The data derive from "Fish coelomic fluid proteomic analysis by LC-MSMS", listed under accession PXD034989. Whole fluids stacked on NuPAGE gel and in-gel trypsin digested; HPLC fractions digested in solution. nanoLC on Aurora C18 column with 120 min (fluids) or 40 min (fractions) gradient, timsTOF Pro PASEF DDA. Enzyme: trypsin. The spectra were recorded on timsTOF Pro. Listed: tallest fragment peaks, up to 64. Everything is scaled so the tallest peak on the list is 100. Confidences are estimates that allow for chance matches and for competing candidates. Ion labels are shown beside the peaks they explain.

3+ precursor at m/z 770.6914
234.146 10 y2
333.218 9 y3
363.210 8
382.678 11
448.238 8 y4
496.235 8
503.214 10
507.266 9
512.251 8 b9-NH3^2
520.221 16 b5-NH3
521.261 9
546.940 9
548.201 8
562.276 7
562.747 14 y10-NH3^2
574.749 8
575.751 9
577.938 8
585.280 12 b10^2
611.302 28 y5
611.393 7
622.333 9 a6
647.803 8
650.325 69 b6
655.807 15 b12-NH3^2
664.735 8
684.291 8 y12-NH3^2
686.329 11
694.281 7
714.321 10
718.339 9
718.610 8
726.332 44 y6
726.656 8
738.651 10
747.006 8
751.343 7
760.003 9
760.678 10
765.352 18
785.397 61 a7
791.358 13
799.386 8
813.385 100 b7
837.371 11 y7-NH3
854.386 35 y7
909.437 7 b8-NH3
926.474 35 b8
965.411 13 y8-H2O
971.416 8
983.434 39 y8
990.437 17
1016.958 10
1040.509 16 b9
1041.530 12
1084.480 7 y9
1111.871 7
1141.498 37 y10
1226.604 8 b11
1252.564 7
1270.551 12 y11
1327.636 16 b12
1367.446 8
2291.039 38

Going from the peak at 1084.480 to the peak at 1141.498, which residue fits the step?
The peaks are 57.018 apart, matching glycine (G) with residue mass 57.021.

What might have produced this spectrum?
  VGEHNIYINEGTEQDYDVSK [firm, 99%]

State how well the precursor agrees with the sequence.
Theory gives m/z 770.6889; the error is then +3.3 ppm.

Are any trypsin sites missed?
None present.

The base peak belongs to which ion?
The m/z 813.385 peak is b7, meaning the first 7 residues (VGEHNIY), charge 1+.